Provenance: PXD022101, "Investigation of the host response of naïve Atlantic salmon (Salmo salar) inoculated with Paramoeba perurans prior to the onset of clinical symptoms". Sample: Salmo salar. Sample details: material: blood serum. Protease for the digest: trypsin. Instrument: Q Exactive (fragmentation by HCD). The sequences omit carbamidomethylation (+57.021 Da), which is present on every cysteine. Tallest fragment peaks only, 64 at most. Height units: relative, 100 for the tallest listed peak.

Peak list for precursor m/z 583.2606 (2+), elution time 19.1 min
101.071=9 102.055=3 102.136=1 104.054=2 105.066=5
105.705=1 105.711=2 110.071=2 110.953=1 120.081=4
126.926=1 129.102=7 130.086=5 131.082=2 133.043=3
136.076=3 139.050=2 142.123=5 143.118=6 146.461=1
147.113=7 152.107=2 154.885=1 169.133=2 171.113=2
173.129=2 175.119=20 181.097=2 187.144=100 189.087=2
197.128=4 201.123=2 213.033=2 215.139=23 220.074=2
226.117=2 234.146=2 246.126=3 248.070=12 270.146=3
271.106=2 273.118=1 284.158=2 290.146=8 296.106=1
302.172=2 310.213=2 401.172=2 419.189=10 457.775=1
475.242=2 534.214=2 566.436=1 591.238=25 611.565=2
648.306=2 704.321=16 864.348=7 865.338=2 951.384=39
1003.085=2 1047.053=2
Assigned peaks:
| m/z | ion |
|---|---|
| 102.055 | Imm-E |
| 133.043 | Imm-C(cam) |
| 143.118 | internal LG-CO |
| 171.113 | internal LG |
| 173.129 | internal LS-CO |
| 175.119 | y1 |
| 187.144 | a2 |
| 197.128 | b2-H2O |
| 201.123 | internal LS |
| 215.139 | b2 |
| 220.074 | internal SC-CO |
| 248.070 | internal SC |
| 273.118 | y2-NH3 |
| 284.158 | b3-H2O |
| 290.146 | y2 |
| 302.172 | b3 |
| 419.189 | y3 |
| 534.214 | y4 |
| 591.238 | y5 |
| 704.321 | y6 |
| 864.348 | y7 |
| 951.384 | y8 |
Matches:
- TLSCLGDEDR: 0.99
PTMs: only the fixed ones
Theoretical neutral mass: 1164.5081 Da
Precursor mass error: -1.2 ppm
Share of listed intensity explained: 74%
Bond coverage: 8 of 9
Observed mass: 1164.507 Da